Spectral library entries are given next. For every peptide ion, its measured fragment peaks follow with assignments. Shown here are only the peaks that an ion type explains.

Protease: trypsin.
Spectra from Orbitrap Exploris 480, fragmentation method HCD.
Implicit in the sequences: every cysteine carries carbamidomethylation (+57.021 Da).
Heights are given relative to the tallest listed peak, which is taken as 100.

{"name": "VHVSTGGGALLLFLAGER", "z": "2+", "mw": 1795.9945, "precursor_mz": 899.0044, "mz_array": [120.081,175.119,209.140,237.135,336.203,423.230,432.226,506.274,545.303,692.377,805.456,849.468,879.473,918.543,1031.632,1159.690,1216.704,1273.726,1374.776,1443.795,1461.808,1560.876], "intensity_array": [13,15,18,100,40,4,4,4,4,6,7,11,4,6,6,6,9,26,21,4,72,52], "ann": ["immonium F","y1","a2","b2","b3","b4","y4","b5-H2O","y5","y6","y7","y17++","b10","y8","y9","y11","y12","y13","y14","y15-H2O","y15","y16"]}
Confidence in the match: 99%

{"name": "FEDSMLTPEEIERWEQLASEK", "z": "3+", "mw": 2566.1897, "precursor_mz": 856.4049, "mz_array": [120.081,129.102,130.086,147.113,215.139,219.079,249.123,258.144,276.156,277.118,316.095,334.106,363.187,392.146,434.224,461.170,479.177,547.314,675.371,863.922,872.432,914.446,922.956,979.497,1045.024,1088.539,1146.050,1210.563,1743.860], "intensity_array": [100,10,5,11,4,4,50,5,5,27,8,7,17,12,13,4,5,5,4,6,54,4,36,27,10,10,21,4,19], "ann": ["immonium F","y1-H2O","y1-NH3","y1","internal LT","internal SM","a2","y2-H2O","y2","b2","internal DSM-H2O","internal DSM","y3","b3","y4","b4-H2O","b4","y5","y6","y14-NH3++","y14++","y15-NH3++","y15++","y16++","y17++","y18++","y19++","y20++","y14"]}
Confidence in the match: 99%

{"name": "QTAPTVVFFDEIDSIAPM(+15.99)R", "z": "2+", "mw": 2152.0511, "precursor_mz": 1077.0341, "mz_array": [212.103,230.114,280.166,283.139,298.176,301.151,355.208,397.244,419.208,426.243,482.223,490.244,580.309,626.361,690.360,805.388,918.470,1047.514,1068.527,1098.543,1162.543,1245.616,1309.610,1392.683,1456.680,1457.678,1491.751,1555.742,1590.827,1788.927,1852.923], "intensity_array": [37,59,35,48,43,27,24,33,39,19,22,32,20,42,34,20,16,20,17,30,30,49,40,100,69,72,76,48,18,54,23], "ann": ["b2-H2O","b2","internal PTV-H2O","b3-H2O","internal PTV","b3","y3-CH4SO","internal PTVV","y3","y4-CH4SO","b5-NH3","y4","b6-H2O","y6-CH4SO","y6","y7","y8","y9","parent-NH3++","y10-CH4SO","y10","y11-CH4SO","y11","y12-CH4SO","y12","y12 isotope","y13-CH4SO","y13","y14-CH4SO","y16-CH4SO","y16"]}
Confidence in the match: 99%

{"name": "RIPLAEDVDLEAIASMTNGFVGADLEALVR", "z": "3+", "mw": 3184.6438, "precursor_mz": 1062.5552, "mz_array": [120.081,175.119,185.129,270.192,274.187,458.310,505.272,561.810,626.333,661.851,700.439,795.431,815.470,886.501,894.505,943.521,1009.533,1042.588,1122.614,1189.654,1246.676,1251.658,1322.695,1360.723,1435.783,1461.771,1506.812,1679.848], "intensity_array": [23,53,10,12,44,15,18,16,45,39,20,13,15,14,13,100,45,52,16,19,42,26,60,25,31,33,23,18], "ann": ["immonium F","y1","internal LA","b2","y2","y4","b9++","b10++","b11++","b12++","y6","b7","y7","y8","b8","y9","b9","y10","b10","y11","y12","b11","b12","y13","b13","y14","b14","y16"]}
Confidence in the match: 99%

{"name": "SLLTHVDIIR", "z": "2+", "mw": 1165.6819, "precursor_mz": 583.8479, "mz_array": [158.092,173.129,175.119,187.145,197.129,201.123,209.139,211.120,215.139,237.134,239.115,288.204,296.198,314.208,338.184,342.204,376.724,401.287,415.255,427.248,474.786,483.789,516.314,534.303,540.335,552.314,574.842,615.383,752.441,766.406,836.462,853.488,966.574], "intensity_array": [5,100,32,6,9,77,5,5,24,5,14,9,5,14,5,7,60,30,6,41,6,21,34,5,8,5,11,67,76,11,5,91,46], "ann": ["y1-NH3","a2","y1","internal LT-CO","internal LT-H2O","b2","internal HV-CO","internal TH-CO","internal LT","internal HV","internal TH","y2","b3-H2O","b3","internal THV","internal DII","y6++","y3","b4","y7++","y8-H2O++","y8++","y4","b5-H2O","y9++","b5","parent-H2O++","y5","y6","b7","y7-NH3","y7","y8"]}
Confidence in the match: 99%